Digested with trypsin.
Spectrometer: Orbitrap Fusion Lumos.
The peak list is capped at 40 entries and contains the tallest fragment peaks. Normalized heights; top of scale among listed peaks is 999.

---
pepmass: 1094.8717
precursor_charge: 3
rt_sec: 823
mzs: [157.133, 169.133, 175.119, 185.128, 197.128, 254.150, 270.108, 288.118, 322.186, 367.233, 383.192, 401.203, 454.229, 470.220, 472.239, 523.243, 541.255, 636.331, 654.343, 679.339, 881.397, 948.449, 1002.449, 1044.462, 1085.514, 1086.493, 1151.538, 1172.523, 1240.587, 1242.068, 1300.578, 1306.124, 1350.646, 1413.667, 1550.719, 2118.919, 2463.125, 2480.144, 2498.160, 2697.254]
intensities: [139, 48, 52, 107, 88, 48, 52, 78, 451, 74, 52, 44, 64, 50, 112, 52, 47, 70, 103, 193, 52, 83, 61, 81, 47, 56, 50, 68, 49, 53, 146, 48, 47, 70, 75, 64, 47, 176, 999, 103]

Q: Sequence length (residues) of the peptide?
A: The peptide is 30 residues long.

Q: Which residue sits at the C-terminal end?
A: Arginine, symbol R.

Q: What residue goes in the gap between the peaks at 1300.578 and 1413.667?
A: Gap 113.089: leucine or isoleucine (L/I), residue mass 113.084.

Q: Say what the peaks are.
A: 175.119 = y1, 322.186 = y2, 679.339 = y5, 881.397 = y7, 1044.462 = y8, 1172.523 = y9, 1300.578 = y10, 1413.667 = y11, 1550.719 = y12, 1002.449 = y17^2, 2498.160 = y22, 1306.124 = y23^2, 185.128 = b2, 472.239 = b5, 2480.144 = y22-H2O, 1240.587 = y22-H2O^2, 454.229 = b5-H2O, 654.343 = b7-H2O, 157.133 = a2, 169.133 = internal PV-CO, 197.128 = internal PV, 270.108 = internal ADT-H2O, 288.118 = internal ADT, 401.203 = internal IADT

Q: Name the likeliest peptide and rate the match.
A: {"AIADTLSIPVIANGGSHDHIQQYSDIEDFR": "99%"}

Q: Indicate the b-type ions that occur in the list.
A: b2 and b5.

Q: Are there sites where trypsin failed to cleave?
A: It has none.

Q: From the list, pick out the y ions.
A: y1, y2, y5, y7, y8, y9, y10, y11, y12, y17, y22 and y23.